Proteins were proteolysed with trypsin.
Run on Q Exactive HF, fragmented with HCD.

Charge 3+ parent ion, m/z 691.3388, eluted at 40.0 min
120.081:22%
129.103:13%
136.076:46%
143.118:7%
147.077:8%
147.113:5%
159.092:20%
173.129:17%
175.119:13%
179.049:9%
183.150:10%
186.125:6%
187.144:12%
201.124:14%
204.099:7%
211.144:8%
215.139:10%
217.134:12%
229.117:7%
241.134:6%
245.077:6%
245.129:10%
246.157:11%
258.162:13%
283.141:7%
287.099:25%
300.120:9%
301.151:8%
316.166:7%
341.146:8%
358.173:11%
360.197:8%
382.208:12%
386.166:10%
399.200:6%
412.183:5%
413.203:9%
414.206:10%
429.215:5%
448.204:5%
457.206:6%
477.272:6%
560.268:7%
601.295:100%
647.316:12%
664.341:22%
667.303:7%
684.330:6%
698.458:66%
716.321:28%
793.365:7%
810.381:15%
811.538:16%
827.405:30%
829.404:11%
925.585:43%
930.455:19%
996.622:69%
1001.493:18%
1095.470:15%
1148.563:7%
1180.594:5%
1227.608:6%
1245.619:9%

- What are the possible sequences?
  #1 PLGNPANYPFATIDPEEAR (prob. 99%)

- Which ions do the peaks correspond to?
  120.081 (immonium F), 136.076 (immonium Y), 175.119 (y1), 183.150 (a2), 187.144 (int. TI-CO), 201.124 (int. ID-CO), 211.144 (b2), 215.139 (int. TI), 217.134 (int. PF-CO), 229.117 (int. ID), 245.129 (int. PF), 246.157 (y2), 283.141 (int. NPA), 301.151 (y5^2), 316.166 (int. PFA), 358.173 (y3-NH3), 382.208 (b4), 601.295 (y5), 647.316 (b7-NH3), 664.341 (b7), 716.321 (y6), 810.381 (b8-NH3), 827.405 (b8), 829.404 (y7), 930.455 (y8), 1001.493 (y9), 1148.563 (y10), 1227.608 (y11-H2O), 1245.619 (y11)

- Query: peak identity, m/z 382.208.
  m/z 382.208, ion b4, the first 4 residues (PLGN), charge 1+.

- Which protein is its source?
  Obg-like ATPase 1 (OLA1, P38219), residues 44 to 62.

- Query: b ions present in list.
  b2, b4, b7 and b8.